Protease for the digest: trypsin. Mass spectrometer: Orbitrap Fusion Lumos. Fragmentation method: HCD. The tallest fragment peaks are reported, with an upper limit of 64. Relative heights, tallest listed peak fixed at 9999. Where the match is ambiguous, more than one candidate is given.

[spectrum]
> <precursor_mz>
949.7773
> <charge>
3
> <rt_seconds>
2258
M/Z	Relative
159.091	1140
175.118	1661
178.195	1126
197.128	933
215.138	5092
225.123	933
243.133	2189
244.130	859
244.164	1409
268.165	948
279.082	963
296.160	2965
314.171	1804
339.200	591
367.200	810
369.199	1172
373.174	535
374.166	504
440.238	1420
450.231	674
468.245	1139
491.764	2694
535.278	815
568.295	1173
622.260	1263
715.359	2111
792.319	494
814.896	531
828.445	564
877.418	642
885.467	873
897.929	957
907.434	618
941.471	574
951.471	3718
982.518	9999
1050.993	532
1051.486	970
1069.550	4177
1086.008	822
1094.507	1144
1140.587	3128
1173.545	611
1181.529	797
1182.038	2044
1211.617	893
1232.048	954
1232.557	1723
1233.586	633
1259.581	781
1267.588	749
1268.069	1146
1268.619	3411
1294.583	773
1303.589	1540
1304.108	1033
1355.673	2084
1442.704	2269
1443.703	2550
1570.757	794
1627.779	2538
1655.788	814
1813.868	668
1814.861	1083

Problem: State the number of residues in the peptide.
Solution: A total of 28 residues.

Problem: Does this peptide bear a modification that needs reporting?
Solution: Yes. To be listed: propionamide on C6.

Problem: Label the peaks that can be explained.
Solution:
175.118: y1
369.199: y3
440.238: y4
568.295: y5
715.359: y6
828.445: y7
885.467: y8
982.518: y9
491.764: y9^2
1069.550: y10
535.278: y10^2
1140.587: y11
1211.617: y12
1355.673: y14
1442.704: y15
1570.757: y16
1627.779: y17
1813.868: y18
907.434: y18^2
1050.993: y21^2
1094.507: y22^2
1181.529: y23^2
1232.048: y24^2
1267.588: y25^2
243.133: b2
314.171: b3
1086.008: y22-NH3^2
1294.583: y26-NH3^2
225.123: b2-H2O
296.160: b3-H2O
367.200: b4-H2O
468.245: b5-H2O
215.138: a2
244.130: internal AAT
268.165: internal PGL
159.091: immonium W
1051.486: y21^2 M+1
1182.038: y23^2 M+1
1232.557: y24^2 M+1
1443.703: y15 M+1
1814.861: y18 M+1

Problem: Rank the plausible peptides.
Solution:
- EIAATC[Propionamide]SGTEWGQSSGAASPGLFQAGHR (prob. 0.90)

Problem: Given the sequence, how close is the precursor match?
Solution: The theoretical value, m/z 949.7753, yields a relative error of +2.1 ppm.

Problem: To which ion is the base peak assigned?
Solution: The ion y9 gives the peak at m/z 982.518; it corresponds to the last 9 residues (PGLFQAGHR), charge 1+.

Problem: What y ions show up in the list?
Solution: y1, y3, y4, y5, y6, y7, y8, y9, y10, y11, y12, y14, y15, y16, y17, y18, y21, y22, y23, y24 and y25.

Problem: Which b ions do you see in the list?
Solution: b2 and b3.